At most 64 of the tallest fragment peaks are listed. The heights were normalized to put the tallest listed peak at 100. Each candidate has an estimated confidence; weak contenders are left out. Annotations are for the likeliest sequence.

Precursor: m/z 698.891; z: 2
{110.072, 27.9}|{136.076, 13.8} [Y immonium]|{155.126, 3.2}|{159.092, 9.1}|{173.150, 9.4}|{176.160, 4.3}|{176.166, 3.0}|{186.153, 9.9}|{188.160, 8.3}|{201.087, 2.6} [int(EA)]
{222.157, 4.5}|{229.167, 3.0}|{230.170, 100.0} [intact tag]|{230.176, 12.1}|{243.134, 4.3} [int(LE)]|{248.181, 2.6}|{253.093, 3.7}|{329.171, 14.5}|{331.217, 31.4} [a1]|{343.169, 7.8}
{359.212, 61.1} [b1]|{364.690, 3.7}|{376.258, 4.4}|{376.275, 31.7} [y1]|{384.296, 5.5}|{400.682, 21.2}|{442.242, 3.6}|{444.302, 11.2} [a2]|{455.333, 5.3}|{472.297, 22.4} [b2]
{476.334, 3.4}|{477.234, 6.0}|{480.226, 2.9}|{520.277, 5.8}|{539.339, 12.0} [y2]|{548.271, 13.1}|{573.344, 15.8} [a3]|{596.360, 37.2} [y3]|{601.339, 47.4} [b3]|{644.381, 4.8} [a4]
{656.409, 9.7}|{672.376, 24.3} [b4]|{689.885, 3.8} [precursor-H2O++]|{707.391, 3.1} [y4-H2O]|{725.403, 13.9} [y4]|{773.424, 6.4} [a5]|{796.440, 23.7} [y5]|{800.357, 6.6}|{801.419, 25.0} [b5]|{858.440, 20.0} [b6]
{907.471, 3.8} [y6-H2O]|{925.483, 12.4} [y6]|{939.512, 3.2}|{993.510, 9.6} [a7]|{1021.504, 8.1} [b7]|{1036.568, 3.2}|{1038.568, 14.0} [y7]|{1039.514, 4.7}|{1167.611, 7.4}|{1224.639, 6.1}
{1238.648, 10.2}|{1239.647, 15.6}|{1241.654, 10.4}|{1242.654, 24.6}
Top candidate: [TMT6plex]-ELEAEGYK[TMT6plex], confident, 99%
Bond coverage: 7 of 7
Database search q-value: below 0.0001
Taxon: Homo sapiens
Order not fixed by the main ion series: none

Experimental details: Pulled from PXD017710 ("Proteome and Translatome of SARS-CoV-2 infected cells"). The specimen is from Homo sapiens. Recorded for this sample: run type: fraction series; material: cells; fraction: 2. Digestion of the proteins employed trypsin. For these measurements the instrument was Q Exactive HF and fragmentation was done by HCD.